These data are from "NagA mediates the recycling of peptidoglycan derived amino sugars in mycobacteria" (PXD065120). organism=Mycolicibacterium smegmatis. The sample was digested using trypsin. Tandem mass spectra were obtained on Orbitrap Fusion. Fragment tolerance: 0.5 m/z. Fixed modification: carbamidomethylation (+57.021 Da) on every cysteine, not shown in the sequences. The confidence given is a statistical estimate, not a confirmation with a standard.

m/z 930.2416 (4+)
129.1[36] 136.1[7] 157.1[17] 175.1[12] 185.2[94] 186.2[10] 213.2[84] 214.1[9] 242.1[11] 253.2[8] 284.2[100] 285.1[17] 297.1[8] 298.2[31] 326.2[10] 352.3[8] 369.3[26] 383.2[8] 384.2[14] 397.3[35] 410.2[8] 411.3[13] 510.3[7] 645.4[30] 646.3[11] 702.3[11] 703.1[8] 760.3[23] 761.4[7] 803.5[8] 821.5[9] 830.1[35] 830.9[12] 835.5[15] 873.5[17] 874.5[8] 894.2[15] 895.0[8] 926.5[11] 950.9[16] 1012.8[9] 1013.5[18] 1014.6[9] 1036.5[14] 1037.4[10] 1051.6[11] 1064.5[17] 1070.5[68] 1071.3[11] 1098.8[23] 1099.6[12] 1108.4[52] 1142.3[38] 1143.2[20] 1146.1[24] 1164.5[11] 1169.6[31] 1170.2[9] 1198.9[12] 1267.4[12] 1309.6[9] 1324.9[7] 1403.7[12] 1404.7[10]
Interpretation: VLALLGDSVTTDHISPAGAIKPGTPAAQYLDANGVER
Estimated confidence: 99%
Alternative assignments: n/a
Modified residues: none
Calculated mass: 3716.9374 Da
Intensity explained: 64%
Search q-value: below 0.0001
Source protein: Aconitate hydratase A (acnA, A0QX20)
Protein positions: 708-744
Neutral mass: 3716.937 Da
Order not fixed by the main ion series: V1-L2, S8-T11, S15-I20, P22-T24, P25-A27, A32-E36
Assignments:
129.1[36](?) 136.1[7](imm. Y) 157.1[17](y1-H2O) 175.1[12](y1) 185.2[94](a2) 186.2[10](?) 213.2[84](b2) 214.1[9](?) 242.1[11](?) 253.2[8](?) 284.2[100](b3) 285.1[17](?) 297.1[8](?) 298.2[31](?) 326.2[10](?) 352.3[8](?) 369.3[26](a4) 383.2[8](?) 384.2[14](?) 397.3[35](b4) 410.2[8](?) 411.3[13](?) 510.3[7](b5) 645.4[30](y6) 646.3[11](y6 13C) 702.3[11](y13 2+) 703.1[8](?) 760.3[23](y7) 761.4[7](y7 13C) 803.5[8](?) 821.5[9](?) 830.1[35](y16 2+) 830.9[12](?) 835.5[15](?) 873.5[17](y8) 874.5[8](?) 894.2[15](y17 2+) 895.0[8](?) 926.5[11](?) 950.9[16](y28 3+ or y18 2+) 1012.8[9](y30 3+) 1013.5[18](?) 1014.6[9](?) 1036.5[14](y9) 1037.4[10](y9 13C) 1051.6[11](y31 3+) 1064.5[17](?) 1070.5[68](y32 3+ or b11) 1071.3[11](?) 1098.8[23](y22 2+ or b23-H2O 2+) 1099.6[12](?) 1108.4[52](?) 1142.3[38](y23 2+) 1143.2[20](?) 1146.1[24](?) 1164.5[11](y10) 1169.6[31](y35 3+) 1170.2[9](?) 1198.9[12](y24 2+) 1267.4[12](y25 2+) 1309.6[9](?) 1324.9[7](y26 2+) 1403.7[12](y13) 1404.7[10](y13 13C)